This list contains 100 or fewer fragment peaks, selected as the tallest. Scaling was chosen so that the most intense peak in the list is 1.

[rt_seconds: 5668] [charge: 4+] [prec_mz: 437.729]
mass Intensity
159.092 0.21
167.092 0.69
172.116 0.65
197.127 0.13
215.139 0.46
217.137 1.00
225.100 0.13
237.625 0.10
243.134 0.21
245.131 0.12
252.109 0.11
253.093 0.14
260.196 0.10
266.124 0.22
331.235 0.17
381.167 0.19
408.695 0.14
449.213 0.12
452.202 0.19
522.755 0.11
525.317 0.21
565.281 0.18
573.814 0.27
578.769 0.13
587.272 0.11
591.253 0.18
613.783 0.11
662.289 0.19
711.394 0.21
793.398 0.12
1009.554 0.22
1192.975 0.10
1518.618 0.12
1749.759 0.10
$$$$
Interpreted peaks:
imm. W 159.092
a2 217.137
b2 245.131
y2 260.196
y3 331.235
int. WH[Carbamidomethyl]A 452.202
y4 525.317
y9 2+ 573.814
y5 711.394
y8 1009.554
Candidates:
* MIELDHNALWH[Carbamidomethyl]ALK (confidence 90%)
Modified residues: carbamidomethylation on H11
Elemental formula: C79H122N22O21S
Monoisotopic mass: 1746.8876 Da
Bonds covered: 7 of 13
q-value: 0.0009
From protein: Large ribosomal subunit protein bL25 (rplY, Q1LRQ2)
Position in protein: 38-51
Species: Cupriavidus metallidurans
Stretches of unproven order: M1-I2, E3-D5, N7-L9, L13-K14

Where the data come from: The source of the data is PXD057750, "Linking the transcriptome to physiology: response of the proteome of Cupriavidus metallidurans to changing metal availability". Sampled organism(s): Cupriavidus metallidurans CH34. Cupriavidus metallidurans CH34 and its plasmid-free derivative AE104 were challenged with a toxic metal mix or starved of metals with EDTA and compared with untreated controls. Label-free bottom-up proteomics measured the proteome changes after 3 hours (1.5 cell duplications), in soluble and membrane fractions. Experimental condition: medium: Tris-buffered mineral salt medium with sodium gluconate. Digestion: trypsin. The instrument in this experiment was Orbitrap Exploris 480; ions were fragmented by HCD.